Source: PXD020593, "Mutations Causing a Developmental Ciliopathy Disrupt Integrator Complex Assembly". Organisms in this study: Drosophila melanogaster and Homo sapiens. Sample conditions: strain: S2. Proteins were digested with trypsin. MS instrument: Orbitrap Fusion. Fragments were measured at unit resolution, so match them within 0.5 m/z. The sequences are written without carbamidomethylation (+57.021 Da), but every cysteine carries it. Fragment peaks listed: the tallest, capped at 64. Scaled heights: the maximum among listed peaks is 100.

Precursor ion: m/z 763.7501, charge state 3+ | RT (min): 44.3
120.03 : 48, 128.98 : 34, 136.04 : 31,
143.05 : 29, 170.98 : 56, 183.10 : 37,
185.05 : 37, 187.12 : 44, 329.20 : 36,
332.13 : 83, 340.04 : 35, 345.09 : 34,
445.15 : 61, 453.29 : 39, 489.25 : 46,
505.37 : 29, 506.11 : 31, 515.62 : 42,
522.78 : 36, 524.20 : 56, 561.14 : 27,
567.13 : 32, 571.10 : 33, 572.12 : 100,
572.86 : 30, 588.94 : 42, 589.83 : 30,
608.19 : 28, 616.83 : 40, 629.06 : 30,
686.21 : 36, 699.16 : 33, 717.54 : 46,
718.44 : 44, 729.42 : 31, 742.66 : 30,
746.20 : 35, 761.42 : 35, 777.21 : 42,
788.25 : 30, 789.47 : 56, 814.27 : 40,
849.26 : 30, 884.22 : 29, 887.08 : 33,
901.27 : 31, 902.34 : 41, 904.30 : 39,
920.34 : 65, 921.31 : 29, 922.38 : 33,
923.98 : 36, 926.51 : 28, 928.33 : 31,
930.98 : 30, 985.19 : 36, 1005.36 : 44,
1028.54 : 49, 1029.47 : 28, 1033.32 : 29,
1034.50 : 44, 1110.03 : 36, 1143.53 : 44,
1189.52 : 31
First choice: TPIFLTDIQNLLMCALIGQK
Confidence: 0.99
Modified residues: only the fixed ones; Calculated monoisotopic mass: 2288.2272 Da; Share of listed intensity explained: 28%; Cleavages seen: 7 of 19; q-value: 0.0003; Precursor neutral mass: 2288.228 Da; Order not fixed by the main ion series: T1-D7, I8-N10, C14-L16, G18-K20
Ion assignments: 120.03 imm(F), 128.98 y1-H2O+, 170.98 a2+, 332.13 y3+, 445.15 y4+, 572.12 b10++ or b5+, 629.06 b11++, 788.25 b7+, 789.47 y7+, 902.34 y8-H2O+, 920.34 y8+, 921.31 y8+ iso1, 1033.32 y9+, 1143.53 b10+